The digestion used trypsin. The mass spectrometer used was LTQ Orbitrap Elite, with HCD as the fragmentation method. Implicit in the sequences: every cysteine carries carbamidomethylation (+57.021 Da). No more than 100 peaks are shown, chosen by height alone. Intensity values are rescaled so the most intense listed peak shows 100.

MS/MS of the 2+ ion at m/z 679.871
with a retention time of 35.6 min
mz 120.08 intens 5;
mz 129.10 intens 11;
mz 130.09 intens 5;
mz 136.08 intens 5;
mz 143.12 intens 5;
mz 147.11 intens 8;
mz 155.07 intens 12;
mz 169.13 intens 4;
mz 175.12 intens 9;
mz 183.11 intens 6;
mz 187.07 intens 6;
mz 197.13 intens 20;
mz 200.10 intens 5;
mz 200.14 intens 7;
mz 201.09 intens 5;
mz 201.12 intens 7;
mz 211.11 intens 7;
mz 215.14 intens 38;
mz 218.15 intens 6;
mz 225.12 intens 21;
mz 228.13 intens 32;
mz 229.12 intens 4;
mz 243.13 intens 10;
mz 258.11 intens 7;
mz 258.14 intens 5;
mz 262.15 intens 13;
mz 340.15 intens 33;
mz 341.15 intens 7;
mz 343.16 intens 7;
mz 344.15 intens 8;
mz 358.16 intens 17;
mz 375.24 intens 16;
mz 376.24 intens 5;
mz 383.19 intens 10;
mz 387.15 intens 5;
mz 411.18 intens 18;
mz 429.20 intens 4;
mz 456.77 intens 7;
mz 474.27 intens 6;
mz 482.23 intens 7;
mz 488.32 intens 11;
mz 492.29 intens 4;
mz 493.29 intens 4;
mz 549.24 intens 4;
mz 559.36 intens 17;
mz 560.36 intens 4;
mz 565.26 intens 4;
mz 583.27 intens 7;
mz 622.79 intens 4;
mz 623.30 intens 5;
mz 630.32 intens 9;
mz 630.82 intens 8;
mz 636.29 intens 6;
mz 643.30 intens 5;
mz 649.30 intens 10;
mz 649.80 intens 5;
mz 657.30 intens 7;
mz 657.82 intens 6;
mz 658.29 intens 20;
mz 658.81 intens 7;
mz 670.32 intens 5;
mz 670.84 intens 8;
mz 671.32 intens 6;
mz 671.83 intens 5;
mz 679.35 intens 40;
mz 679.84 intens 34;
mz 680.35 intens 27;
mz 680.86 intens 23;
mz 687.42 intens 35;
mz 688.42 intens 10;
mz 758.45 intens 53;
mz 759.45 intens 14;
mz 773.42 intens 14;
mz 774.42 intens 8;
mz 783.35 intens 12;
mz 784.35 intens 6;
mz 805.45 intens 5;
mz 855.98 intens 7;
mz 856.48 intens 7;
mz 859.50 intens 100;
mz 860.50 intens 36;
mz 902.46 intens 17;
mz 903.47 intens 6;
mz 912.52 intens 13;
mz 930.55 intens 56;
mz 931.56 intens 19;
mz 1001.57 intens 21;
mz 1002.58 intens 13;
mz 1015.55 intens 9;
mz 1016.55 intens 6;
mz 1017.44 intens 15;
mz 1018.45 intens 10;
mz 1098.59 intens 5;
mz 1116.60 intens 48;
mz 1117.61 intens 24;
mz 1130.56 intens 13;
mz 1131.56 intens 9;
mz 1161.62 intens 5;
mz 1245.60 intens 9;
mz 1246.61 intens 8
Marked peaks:
y1 175.12
y2 262.15
y3 375.24
y4 488.32
y5 559.36
y6 687.42
y7 758.45
y8 859.50
y9 930.55
y10 1001.57
y11 1116.60
b2 243.13
b3 358.16
b4 429.20
y9-H2O 912.52
y9-H2O 2+ 456.77
y10-H2O 2+ 492.29
y11-H2O 1098.59
b2-H2O 225.12
b3-H2O 340.15
b4-H2O 411.18
b5-H2O 482.23
b6-H2O 583.27
b8-NH3 783.35
a2 215.14
internal IS-H2O 183.11
internal DA 187.07
internal AQ 200.10
internal IS 201.12
internal LD 229.12
internal DAA 258.11
b3-H2O 13C 341.15
y3 13C 376.24
y6 13C 688.42
y7 13C 759.45
b8-NH3 13C 784.35
y8 13C 860.50
y9 13C 931.56
y10 13C 1002.58
y11 13C 1117.61
Rank 1: ELDAATAQAIISR
ID confidence: near certain, 99%
Formula: C57H99N17O21; Calculated monoisotopic mass: 1357.7201 Da; Explained intensity: 56%; Backbone bonds with an ion: 11 of 12; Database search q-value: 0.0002